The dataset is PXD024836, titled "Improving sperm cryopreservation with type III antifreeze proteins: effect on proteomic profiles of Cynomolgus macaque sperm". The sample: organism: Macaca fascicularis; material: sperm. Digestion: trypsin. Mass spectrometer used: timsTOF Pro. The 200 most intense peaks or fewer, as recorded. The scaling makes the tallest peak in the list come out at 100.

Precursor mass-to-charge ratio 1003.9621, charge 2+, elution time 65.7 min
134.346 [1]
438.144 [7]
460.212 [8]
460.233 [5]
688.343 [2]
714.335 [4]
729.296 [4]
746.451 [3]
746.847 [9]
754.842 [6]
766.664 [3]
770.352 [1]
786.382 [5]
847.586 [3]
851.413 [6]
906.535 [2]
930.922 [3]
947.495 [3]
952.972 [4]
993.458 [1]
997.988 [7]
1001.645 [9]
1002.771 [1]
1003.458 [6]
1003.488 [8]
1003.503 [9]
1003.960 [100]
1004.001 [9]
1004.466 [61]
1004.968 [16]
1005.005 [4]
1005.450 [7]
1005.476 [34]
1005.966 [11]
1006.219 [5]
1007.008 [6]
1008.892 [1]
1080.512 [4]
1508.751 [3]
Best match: FPSQGTIFDYYIDPDTK
Confidence: very likely
Chemical formula: C94H131N19O30
Calculated monoisotopic mass: 2005.9309 Da
Precursor error: -10.6 ppm
Share of listed intensity explained: 62%
Bond coverage: 5 of 16
Residues whose order the peaks leave open: F1-Q4, G5-D9, I12-D13, P14-K17
Fragment assignments: 1003.960 [parent 2+], 1004.466 [parent 2+ isotope], 1005.476 [parent 2+ 3rd isotope], 1004.968 [parent 2+ 2nd isotope], 460.212 [b4], 851.413 [y7], 460.233 [y4], 714.335 [b7-NH3], 688.343 [y6], 993.458 [b9]